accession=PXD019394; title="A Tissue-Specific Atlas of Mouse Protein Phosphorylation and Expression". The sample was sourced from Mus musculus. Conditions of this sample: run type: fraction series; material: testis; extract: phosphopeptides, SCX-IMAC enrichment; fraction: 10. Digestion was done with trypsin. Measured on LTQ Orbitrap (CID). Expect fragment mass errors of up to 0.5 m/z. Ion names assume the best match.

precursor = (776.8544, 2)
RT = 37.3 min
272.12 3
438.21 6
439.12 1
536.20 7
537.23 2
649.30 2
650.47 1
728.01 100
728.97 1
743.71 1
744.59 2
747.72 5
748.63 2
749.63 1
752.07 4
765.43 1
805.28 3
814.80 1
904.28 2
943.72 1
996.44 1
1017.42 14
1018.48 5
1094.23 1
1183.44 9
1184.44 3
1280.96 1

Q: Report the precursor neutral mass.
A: The m/z less the proton mass (1.00728), all multiplied by 2, is 1551.694 Da.

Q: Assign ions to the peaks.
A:
m/z 272.12: y2 +PR
m/z 536.20: y4 +PS(ph)
m/z 649.30: y5 +L
m/z 805.28: b7
m/z 904.28: b8 +V
m/z 1017.42: b9 +L
m/z 438.21: y4-H3PO4
m/z 765.43: y7-H3PO4
m/z 996.44: y9-H3PO4
m/z 1183.44: b11-H3PO4
m/z 728.01: prec-H3PO4++
m/z 537.23: y4 iso1
m/z 1018.48: b9 iso1
m/z 1184.44: b11-H3PO4 iso1

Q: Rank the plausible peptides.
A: KAQMC(cam)ADVLPS(ph)PR - 99%

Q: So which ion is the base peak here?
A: The peak at m/z 728.01 belongs to prec-H3PO4++, i.e. the whole peptide after loss of phosphoric acid.

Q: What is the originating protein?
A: DNA topoisomerase 2-alpha (Top2a, Q01320), residues 1201 to 1213.

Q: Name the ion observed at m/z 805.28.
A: m/z 805.28 is labelled b7, which refers to the first 7 residues (KAQMCAD), charge 1+.